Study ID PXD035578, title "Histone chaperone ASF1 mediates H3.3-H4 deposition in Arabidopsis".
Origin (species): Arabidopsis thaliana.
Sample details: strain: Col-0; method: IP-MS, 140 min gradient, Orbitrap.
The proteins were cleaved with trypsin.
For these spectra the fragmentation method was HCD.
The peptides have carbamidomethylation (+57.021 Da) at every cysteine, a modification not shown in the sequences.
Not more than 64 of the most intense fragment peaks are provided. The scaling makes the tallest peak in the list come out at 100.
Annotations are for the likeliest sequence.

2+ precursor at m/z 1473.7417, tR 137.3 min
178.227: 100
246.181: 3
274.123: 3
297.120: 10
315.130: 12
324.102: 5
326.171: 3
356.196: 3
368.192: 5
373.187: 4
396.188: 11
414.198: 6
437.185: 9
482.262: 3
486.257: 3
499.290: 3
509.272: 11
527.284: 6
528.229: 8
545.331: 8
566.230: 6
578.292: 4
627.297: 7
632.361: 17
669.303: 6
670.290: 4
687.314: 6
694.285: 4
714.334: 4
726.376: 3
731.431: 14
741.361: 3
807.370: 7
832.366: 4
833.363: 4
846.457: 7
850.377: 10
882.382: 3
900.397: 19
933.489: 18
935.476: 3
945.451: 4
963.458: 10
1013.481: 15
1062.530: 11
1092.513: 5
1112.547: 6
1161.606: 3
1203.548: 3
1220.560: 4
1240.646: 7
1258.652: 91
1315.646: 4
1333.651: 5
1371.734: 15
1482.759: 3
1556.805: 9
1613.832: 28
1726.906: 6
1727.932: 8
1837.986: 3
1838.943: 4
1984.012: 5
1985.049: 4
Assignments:
1258.652 y12
1613.832 y16
933.489 y9
632.361 y6
1371.734 y13
731.431 y7
315.130 b3
1062.530 y10
509.272 b5-H2O
396.188 b4-H2O
963.458 b8
297.120 b3-H2O
850.377 b7
437.185 internal LCY
1556.805 y15
528.229 internal PVESD
545.331 y5
846.457 y8
627.297 internal PVESDV
1240.646 y12-H2O
669.303 b6-H2O
1726.906 y17
566.230 internal CYIE
414.198 b4
527.284 b5
687.314 b6
1092.513 b9
1984.012 y19
1333.651 b11
324.102 internal CY
833.363 b7-H2O isotope
832.366 b7-H2O
1220.560 b10
945.451 b8-H2O
670.290 b6-NH3
1315.646 b11-H2O
274.123 internal LC
499.290 a5
1482.759 y14-NH3
246.181 y2
326.171 internal PVE
1161.606 y11
1203.548 b10-NH3
Proposed peptide: EGQVLCYIEQLGGQIPVESDVSGEIVK (0.99)
Modifications: only the fixed ones
Calculated mass: 2945.4692 Da
Mass error: -0.1 ppm
Matched intensity: 67%
Backbone bonds with an ion: 20 of 26